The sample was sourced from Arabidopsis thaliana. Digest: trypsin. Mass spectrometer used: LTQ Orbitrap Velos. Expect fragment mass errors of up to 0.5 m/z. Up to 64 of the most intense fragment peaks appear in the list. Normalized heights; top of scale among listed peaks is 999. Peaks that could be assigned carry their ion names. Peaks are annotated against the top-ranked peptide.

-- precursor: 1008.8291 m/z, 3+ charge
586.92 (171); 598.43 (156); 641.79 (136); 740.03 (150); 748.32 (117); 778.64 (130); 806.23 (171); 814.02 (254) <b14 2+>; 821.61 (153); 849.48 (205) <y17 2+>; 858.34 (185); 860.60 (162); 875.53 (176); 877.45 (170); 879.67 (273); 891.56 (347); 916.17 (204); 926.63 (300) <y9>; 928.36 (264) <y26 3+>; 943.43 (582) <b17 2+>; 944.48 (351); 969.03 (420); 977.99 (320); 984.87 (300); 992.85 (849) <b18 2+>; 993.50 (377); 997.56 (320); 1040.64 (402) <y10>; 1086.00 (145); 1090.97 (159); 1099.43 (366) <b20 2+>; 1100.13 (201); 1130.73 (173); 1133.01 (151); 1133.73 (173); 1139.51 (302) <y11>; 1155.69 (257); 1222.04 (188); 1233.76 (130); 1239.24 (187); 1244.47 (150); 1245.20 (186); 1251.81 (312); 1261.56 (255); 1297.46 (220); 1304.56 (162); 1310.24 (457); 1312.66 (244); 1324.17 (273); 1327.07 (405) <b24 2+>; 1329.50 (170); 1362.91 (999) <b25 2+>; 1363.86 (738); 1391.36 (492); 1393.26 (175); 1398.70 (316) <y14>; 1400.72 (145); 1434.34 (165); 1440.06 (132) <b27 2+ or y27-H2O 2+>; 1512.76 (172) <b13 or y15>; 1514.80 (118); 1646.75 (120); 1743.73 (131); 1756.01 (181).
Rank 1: KNHKEEMSQ[+0.9840]LTGQNSGDVNVEINVAPGK (about even); else KN[+0.9840]HKEEMSQLTGQNSGDVNVEINVAPGK (less likely)
Too few site-determining ions to place the modification firmly.
Observed mass: 3023.465 Da